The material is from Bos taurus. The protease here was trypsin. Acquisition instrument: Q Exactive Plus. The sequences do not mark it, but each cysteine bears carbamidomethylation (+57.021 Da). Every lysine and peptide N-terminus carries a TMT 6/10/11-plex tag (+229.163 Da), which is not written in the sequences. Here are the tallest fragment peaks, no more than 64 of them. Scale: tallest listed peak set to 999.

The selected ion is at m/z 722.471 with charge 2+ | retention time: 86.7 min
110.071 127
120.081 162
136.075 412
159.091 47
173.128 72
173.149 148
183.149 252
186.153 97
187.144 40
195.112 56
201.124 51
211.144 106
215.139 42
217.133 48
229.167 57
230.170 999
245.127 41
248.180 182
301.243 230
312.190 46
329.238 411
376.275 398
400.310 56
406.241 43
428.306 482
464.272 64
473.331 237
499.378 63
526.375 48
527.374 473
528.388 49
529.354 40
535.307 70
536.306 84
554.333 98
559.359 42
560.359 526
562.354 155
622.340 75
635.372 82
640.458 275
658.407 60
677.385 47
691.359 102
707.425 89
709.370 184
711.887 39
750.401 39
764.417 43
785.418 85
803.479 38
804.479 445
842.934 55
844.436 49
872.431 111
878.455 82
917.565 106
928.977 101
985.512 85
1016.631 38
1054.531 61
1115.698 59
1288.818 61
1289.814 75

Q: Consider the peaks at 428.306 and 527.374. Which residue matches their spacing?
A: The gap equals 99.068 and corresponds to valine (V), which has a residue mass of 99.068.

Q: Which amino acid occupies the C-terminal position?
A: That is lysine (K).

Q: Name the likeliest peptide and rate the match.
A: VVVLPFPSK
Probability: 99%

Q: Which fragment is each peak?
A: F immonium at 120.081 | int. LP-CO at 183.149 | int. LP at 211.144 | int. PF-CO at 217.133 | tag ion at 230.170 | int. PF at 245.127 | a1 at 301.243 | b1 at 329.238 | y1 at 376.275 | a2 at 400.310 | b2 at 428.306 | a3 at 499.378 | b3 at 527.374 | y3 at 560.359 | b4 at 640.458 | y4 at 707.425 | y5 at 804.479 | y6 at 917.565 | y7 at 1016.631 | y8 at 1115.698

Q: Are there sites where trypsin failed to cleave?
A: No.

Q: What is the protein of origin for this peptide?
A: Fetuin-B (FETUB, Q58D62), residues 358 to 366.